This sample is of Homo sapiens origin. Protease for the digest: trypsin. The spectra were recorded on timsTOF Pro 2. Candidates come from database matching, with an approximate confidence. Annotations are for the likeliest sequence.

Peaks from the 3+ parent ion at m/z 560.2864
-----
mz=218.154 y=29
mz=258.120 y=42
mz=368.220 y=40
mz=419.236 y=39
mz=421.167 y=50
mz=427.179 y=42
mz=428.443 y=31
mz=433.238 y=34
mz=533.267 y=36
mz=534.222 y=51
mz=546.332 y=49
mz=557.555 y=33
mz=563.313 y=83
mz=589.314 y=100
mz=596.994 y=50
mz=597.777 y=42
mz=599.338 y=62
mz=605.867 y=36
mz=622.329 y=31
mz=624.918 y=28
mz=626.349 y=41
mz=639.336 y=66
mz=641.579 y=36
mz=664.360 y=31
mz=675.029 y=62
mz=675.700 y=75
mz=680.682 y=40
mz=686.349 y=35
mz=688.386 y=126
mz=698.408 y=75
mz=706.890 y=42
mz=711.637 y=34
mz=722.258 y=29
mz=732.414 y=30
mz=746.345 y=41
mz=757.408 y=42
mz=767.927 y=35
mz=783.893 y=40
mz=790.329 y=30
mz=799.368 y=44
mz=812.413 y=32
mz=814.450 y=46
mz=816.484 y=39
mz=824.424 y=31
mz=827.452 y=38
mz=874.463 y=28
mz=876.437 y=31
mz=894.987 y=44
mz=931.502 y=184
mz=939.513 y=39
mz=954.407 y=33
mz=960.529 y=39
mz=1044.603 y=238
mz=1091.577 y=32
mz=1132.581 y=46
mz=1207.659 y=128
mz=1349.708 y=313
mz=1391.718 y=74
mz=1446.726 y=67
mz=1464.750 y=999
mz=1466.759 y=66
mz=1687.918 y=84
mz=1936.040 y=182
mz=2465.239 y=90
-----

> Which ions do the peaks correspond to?
218.154 y2
589.314 y5
688.386 y6
816.484 y7
931.502 y8
1044.603 y9
1207.659 y10
1349.708 y12
1464.750 y13
1446.726 y13-H2O

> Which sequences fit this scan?
DVDAAYLN(deam)KVELEAK
Chance of being right: 99%

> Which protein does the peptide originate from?
Keratin, type II cytoskeletal 4 (KRT4, P19013), residues 247 to 261.

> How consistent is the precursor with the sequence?
The theoretical m/z is 560.2893, which gives an error of -5.2 ppm.

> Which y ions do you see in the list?
y2, y5, y6, y7, y8, y9, y10, y12 and y13.